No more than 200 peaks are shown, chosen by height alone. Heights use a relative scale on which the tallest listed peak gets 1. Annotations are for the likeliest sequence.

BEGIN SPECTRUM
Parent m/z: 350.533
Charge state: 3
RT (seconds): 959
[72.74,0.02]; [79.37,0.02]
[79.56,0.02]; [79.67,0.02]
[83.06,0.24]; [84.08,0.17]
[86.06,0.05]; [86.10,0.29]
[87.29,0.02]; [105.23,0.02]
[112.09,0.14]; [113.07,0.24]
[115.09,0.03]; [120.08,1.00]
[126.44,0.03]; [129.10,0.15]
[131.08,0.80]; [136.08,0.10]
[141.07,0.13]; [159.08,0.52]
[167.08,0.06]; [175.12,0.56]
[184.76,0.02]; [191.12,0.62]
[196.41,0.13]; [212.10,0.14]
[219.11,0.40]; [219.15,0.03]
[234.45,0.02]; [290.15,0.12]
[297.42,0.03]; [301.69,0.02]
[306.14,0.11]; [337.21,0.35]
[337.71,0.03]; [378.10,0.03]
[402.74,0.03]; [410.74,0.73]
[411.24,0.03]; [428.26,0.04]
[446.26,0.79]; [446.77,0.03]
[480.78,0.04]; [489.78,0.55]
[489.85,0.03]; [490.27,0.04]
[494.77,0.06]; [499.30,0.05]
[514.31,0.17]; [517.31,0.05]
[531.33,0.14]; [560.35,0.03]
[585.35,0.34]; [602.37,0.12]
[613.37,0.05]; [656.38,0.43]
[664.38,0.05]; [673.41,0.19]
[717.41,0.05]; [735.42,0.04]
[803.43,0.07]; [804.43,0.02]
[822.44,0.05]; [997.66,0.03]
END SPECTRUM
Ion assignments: 175.12 [y1 +R]; 531.33 [y4 +SLR]; 602.37 [y5 +A]; 301.69 [y5++]; 673.41 [y6 +A]; 337.21 [y6++]; 410.74 [y7++ +F]; 446.26 [y8++ +A]; 489.78 [y9++ +S]; 159.08 [b2 +AS]; 514.31 [y4-NH3]; 585.35 [y5-NH3]; 656.38 [y6-NH3]; 480.78 [y9-H2O++]; 141.07 [b2-H2O]; 212.10 [b3-H2O]; 131.08 [a2]; 191.12 [int(AF-CO)]; 219.11 [int(AF)]; 290.15 [int(AFA)]; 306.14 [int(SAF)]; 428.26 [int(ASLR)]; 86.10 [imm L/I]; 112.09 [imm R-NH3]; 120.08 [imm F]; 337.71 [y6++ iso1]; 411.24 [y7++ iso1]; 446.77 [y8++ iso1]; 490.27 [y9++ iso1]
Candidate: ASAFAASLRR (confidence 0.99)
Modifications: none
Elemental formula: C45H76N16O13
Monoisotopic mass: 1048.5778 Da
Bond coverage: 7 of 9
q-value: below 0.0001
Organism: Sordaria macrospora
Neutral mass: 1048.577 Da
Order not shown by the fragments: S7-R9

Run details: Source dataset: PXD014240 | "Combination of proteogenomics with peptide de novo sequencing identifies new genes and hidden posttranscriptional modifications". The sample is from Sordaria macrospora. Digested with trypsin.